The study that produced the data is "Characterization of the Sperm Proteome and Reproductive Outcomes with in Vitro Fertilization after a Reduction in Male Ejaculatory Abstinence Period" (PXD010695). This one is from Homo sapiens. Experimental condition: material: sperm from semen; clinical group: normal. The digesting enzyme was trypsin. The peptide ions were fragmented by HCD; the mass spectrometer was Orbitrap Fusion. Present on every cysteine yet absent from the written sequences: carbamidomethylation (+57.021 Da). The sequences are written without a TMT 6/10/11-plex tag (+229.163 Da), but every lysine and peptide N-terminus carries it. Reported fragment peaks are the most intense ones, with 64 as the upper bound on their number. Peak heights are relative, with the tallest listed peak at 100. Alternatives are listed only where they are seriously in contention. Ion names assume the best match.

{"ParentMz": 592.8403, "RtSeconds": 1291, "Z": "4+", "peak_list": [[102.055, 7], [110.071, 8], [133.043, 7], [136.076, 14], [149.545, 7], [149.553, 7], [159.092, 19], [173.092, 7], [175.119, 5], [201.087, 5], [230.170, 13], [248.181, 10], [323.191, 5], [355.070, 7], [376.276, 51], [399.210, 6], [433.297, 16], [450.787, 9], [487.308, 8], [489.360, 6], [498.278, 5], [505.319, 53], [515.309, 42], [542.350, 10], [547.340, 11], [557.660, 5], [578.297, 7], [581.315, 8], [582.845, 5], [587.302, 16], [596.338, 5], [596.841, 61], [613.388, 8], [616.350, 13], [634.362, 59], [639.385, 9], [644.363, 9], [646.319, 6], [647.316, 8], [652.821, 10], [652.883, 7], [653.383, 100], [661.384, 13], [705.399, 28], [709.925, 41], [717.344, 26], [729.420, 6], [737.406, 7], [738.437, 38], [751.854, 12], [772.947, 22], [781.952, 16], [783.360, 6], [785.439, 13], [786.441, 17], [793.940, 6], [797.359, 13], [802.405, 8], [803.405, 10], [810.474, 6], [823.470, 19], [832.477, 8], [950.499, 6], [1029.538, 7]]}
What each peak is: imm E at 102.055; imm Y at 136.076; int(TA) at 173.092; int(AE) at 201.087; intact tag at 230.170; y(1) at 376.276; b(4)^2 at 450.787; y(2)-H2O at 487.308; y(2) at 505.319; b(5)^2 at 515.309; b(6)^2 at 596.841; y(3)-H2O at 616.350; y(3) at 634.362; b(7)^2 at 653.383; y(4) at 705.399; b(8)^2 at 709.925; b(9)^2 at 738.437; b(10)-H2O^2 at 772.947; b(10)^2 at 781.952; b(11)-H2O^2 at 823.470; b(11)^2 at 832.477; y(7) at 950.499
Best match: QANKEYLLGSTAEEK
Est. probability: 0.99
Modifications: only the fixed ones
Chemical formula: C96[13C]12H177N22[15N]3O33
Error: +2.8 ppm
Matched intensity: 62%
Backbone bonds with an ion: 11 of 14
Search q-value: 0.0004
Measured neutral mass: 2367.332 Da
Order not shown by the fragments: Q1-K4